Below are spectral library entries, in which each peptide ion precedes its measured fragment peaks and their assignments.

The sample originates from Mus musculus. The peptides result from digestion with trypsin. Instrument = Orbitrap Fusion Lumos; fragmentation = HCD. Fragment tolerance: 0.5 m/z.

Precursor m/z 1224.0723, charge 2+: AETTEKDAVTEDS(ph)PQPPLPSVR
147.06	12	?
175.09	6	y1
201.09	5	b2
219.10	6	?
291.14	8	?
347.17	9	?
383.17	6	?
458.22	19	y4
459.29	4	y4 M+1
514.14	5	b5-18
668.34	4	y6
765.42	59	y7
766.32	15	y7 M+1
775.29	12	b7
841.80	4	?
842.37	4	?
846.42	7	b8
896.37	6	?
897.35	5	?
942.22	4	?
945.38	12	b9
946.32	5	b9 M+1
958.41	4	y17^2
959.00	5	?
988.79	6	?
989.30	10	?
989.90	8	?
990.49	33	y9
991.55	11	y9 M+1
1046.43	6	b10
1121.50	28	?
1122.46	14	?
1123.52	5	?
1123.89	5	y20^2
1124.48	5	?
1157.40	10	y10 or b11-18
1166.06	15	?
1166.58	9	?
1174.99	66	parent-98^2
1175.55	100	?
1176.39	9	?
1184.76	6	?
1194.64	4	?
1195.52	5	?
1206.16	5	?
1214.98	21	parent-18^2
1215.52	20	?
1272.53	5	?
1290.51	20	b12
1291.43	6	b12 M+1
1359.51	15	b13-98
1360.49	6	b13-98 M+1
1404.64	7	y13-98
1502.58	17	y13
1503.60	8	?
1584.60	9	b15-98
1585.62	5	b15-98 M+1
1601.60	5	y14
1602.55	4	y14 M+1
1672.67	8	y15
1682.45	11	b15
1682.79	8	?
1683.70	14	?
1990.74	4	?
Est. probability: 0.98